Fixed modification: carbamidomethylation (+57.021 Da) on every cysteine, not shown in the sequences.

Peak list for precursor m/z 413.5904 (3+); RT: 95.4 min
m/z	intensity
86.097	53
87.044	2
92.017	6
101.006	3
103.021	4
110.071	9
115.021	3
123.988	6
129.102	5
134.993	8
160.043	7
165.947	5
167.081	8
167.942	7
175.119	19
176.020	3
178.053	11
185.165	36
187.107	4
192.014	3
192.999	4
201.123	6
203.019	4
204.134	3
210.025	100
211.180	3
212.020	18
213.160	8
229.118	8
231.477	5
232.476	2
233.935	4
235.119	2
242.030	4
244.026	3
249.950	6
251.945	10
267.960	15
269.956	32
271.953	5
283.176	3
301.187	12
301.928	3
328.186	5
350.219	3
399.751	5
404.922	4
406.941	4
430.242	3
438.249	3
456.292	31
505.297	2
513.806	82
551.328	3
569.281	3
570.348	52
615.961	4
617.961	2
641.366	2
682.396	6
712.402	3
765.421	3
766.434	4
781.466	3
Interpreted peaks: 175.119 (y1 +R) | 430.242 (y4 +SPA) | 350.219 (y6^2 +LR) | 399.751 (y7^2 +V) | 456.292 (y8^2 +L) | 513.806 (y9^2 +D) | 570.348 (y10^2 +L) | 213.160 (b2 +VL) | 328.186 (b3 +D) | 682.396 (y6-NH3) | 781.466 (y7-NH3) | 505.297 (y9-NH3^2) | 185.165 (a2) | 201.123 (internal LD-CO) | 229.118 (internal LD) | 86.097 (Imm-L/I)
Possible peptides:
* VLDLVLRSPAR (99%)
PTMs: none; Bond coverage: 7 of 10; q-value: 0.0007; Protein: Clustered mitochondria protein homolog (Cluh, Q5SW19); Species: Mus musculus; Measured neutral mass: 1237.749 Da; Residues whose order the peaks leave open: L6-R7, S8-A10

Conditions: The study covers Homo sapiens and Mus musculus. Peptides were generated by digestion with trypsin. Instrument | Q Exactive.